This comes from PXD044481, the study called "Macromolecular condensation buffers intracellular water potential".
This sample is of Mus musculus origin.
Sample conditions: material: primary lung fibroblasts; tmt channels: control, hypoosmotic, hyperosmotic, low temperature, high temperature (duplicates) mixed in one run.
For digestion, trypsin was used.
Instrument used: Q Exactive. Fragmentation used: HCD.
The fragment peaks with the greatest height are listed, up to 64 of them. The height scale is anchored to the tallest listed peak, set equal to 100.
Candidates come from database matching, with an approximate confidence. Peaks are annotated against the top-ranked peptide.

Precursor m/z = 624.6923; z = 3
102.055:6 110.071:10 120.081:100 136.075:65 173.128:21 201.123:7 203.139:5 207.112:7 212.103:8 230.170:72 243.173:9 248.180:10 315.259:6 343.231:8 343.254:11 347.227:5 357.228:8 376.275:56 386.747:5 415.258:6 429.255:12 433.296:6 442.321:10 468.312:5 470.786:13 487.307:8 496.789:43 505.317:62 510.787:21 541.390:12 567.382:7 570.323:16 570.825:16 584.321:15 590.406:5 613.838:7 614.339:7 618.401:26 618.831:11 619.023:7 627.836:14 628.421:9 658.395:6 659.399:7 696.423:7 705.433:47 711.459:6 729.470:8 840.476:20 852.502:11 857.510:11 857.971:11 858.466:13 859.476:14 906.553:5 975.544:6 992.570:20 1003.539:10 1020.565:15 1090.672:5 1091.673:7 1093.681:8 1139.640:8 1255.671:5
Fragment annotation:
376.275 → y1 +K(+229.16)
505.317 → y2 +E
618.401 → y3 +L
705.433 → y4 +S
852.502 → y5 +F
243.173 → b2²⁺ +(+229.16)-VR
357.228 → b4²⁺ +VE
857.510 → b6 +SG
429.255 → b6²⁺
1020.565 → b7 +Y
510.787 → b7²⁺
584.321 → b8²⁺ +F
627.836 → b9²⁺ +S
487.307 → y2-H2O
468.312 → b2-NH3
567.382 → b3-NH3
696.423 → b4-NH3
840.476 → b6-NH3
1003.539 → b7-NH3
618.831 → b9-H2O²⁺
992.570 → a7
173.128 → int SL-CO
201.123 → int SL
102.055 → immonium E
120.081 → immonium F
136.075 → immonium Y
230.170 → intact tag
Proposed peptide: (+229.16)-VRVESGYFSLEK(+229.16) (99%)
PTMs: a TMT 6/10/11-plex tag on the N-terminus and a TMT 6/10/11-plex tag on K12
Monoisotopic mass: 1871.0558 Da
Precursor error: -0.4 ppm
Bonds covered: 8 of 11
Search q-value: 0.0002
Precursor neutral mass: 1871.055 Da
Order not shown by the fragments: V1-R2, V3-E4, S5-G6